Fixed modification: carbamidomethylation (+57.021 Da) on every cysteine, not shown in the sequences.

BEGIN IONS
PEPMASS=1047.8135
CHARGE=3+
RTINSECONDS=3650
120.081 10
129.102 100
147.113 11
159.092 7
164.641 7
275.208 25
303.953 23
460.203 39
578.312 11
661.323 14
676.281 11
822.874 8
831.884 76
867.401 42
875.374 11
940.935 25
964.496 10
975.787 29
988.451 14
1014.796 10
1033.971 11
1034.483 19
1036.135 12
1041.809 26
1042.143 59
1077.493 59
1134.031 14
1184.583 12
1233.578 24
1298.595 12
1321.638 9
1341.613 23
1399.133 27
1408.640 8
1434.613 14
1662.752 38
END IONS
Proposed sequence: TDKDSEAQISWFAPEDHGYGTEVSSEKK (99%)
PTMs: none
Chemical formula: C136H201N35O51
Precursor mass error: -0.8 ppm
Backbone bonds with an ion: 16 of 27
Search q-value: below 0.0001
Taxon: Mus musculus
Neutral mass: 3140.419 Da
Order taken from the database: T1-D2, S5-E6, A7-Q8, P14-D16, G18-Y19, G20-V23, S24-E26
Matched peaks: 147.113 is y1 +K | 275.208 is y2 +K | 578.312 is y5 +SSE | 964.496 is y9 | 1184.583 is y11 +GY | 1321.638 is y12 +H | 661.323 is y12²⁺ | 1662.752 is y15 +PED | 831.884 is y15²⁺ | 867.401 is y16²⁺ +A | 940.935 is y17²⁺ +F | 1033.971 is y18²⁺ +W | 1077.493 is y19²⁺ +S | 1134.031 is y20²⁺ +I | 1233.578 is y22²⁺ +AQ | 1341.613 is y24²⁺ +SE | 1399.133 is y25²⁺ +D | 975.787 is y26³⁺ +K | 460.203 is b4 | 676.281 is b6 +SE | 875.374 is b8 +AQ | 988.451 is b9 +I | 1408.640 is b12 +SWF | 129.102 is y1-H2O | 822.874 is y15-H2O²⁺ | 1041.809 is prec-H2O³⁺ | 1042.143 is prec-NH3³⁺ | 120.081 is Imm-F | 159.092 is Imm-W

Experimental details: Material from Mus musculus was analysed. The sample: strain: mHippoE-2; material: hippocampal cell line lysate; extract: RNA pulldown, streptavidin-agarose, biotin elution. Enzyme used for proteolysis: trypsin. Run on Q Exactive HF.